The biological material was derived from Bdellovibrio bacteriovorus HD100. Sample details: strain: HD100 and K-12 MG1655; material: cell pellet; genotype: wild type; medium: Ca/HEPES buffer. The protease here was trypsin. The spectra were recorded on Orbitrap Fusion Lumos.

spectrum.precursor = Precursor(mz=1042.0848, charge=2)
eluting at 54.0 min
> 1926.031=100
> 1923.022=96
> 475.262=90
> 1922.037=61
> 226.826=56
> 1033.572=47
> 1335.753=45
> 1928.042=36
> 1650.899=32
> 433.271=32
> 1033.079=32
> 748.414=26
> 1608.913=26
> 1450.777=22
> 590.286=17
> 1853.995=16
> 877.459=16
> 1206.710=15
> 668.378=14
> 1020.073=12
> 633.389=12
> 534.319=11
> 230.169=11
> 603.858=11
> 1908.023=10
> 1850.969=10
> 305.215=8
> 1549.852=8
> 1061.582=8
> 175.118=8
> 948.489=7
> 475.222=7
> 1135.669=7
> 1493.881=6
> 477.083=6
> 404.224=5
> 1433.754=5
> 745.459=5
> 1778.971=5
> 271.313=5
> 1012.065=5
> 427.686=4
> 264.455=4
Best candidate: [TMTpro]-QTVDEALK[TMTpro]DAQTR
How sure: near certain, 99%
Theoretical neutral mass: 2082.1566 Da | Error: -0.8 ppm | Share of listed intensity explained: 53% | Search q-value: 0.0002 | From protein: Maltose/maltodextrin-binding periplasmic protein (malE, P0AEX9) | Species: Escherichia coli | Neutral mass: 2082.155 Da | Residues the ladder does not order: Q11-T12
Fragment ions: 175.118 = y1, 305.215 = whole tag, 404.224 = y3, 433.271 = b1, 475.262 = y4, 534.319 = b2, 590.286 = y5, 603.858 = y8 2+, 633.389 = b3, 668.378 = y9 2+, 748.414 = b4, 877.459 = b5, 948.489 = b6, 1033.079 = precursor-H2O 2+, 1033.572 = precursor-NH3 2+, 1061.582 = b7, 1135.669 = y7, 1206.710 = y8, 1335.753 = y9, 1433.754 = y10-NH3, 1450.777 = y10, 1493.881 = b8, 1549.852 = y11, 1608.913 = b9, 1650.899 = y12